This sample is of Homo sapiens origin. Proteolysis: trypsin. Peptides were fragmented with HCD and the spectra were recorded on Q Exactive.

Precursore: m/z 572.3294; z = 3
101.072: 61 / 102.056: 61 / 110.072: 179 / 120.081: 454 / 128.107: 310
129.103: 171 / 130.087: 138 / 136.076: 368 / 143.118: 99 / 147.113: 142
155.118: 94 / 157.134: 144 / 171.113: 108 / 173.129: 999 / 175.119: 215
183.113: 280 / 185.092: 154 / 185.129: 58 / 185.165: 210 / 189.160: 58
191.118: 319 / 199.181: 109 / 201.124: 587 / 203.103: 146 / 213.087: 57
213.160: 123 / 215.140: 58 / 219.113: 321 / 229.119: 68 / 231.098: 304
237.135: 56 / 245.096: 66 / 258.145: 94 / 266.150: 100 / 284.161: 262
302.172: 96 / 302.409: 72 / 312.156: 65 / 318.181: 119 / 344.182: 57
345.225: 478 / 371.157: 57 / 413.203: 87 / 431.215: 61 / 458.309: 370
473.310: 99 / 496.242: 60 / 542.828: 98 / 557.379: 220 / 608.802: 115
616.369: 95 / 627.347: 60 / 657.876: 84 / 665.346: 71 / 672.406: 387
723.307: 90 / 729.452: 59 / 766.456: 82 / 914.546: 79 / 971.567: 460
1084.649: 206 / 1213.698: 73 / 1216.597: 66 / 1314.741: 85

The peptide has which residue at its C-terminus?
Arginine, written R.

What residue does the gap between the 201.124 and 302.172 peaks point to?
The distance between the peaks is 101.048, which fits the residue mass of threonine (T), 101.048.

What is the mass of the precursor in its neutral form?
Evaluating 3 × (m/z − 1.00728) gives 1713.966 Da.

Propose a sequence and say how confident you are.
1) VTTVTEIGK(gg)DVIGLR	0.99

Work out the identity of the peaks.
175.119 is y1; 345.225 is y3; 458.309 is y4; 557.379 is y5; 672.406 is y6; 914.546 is y7; 971.567 is y8; 1084.649 is y9; 542.828 is y9++; 1213.698 is y10; 1314.741 is y11; 657.876 is y11++; 201.124 is b2; 302.172 is b3; 183.113 is b2-H2O; 284.161 is b3-H2O; 173.129 is a2; 143.118 is internal IG-CO; 171.113 is internal IG; 185.092 is internal TT-H2O; 185.165 is internal VI-CO; 203.103 is internal TT; 213.087 is internal TE-H2O; 213.160 is internal VI; 231.098 is internal TE; 344.182 is internal TEI; 431.215 is internal TVTE; 102.056 is immonium E

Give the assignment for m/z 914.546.
m/z: 914.546 | Ion: y7 | Description: the last 7 residues (KDVIGLR), charge 1+

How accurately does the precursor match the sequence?
From the calculated m/z, 572.3281, an error of +2.3 ppm follows.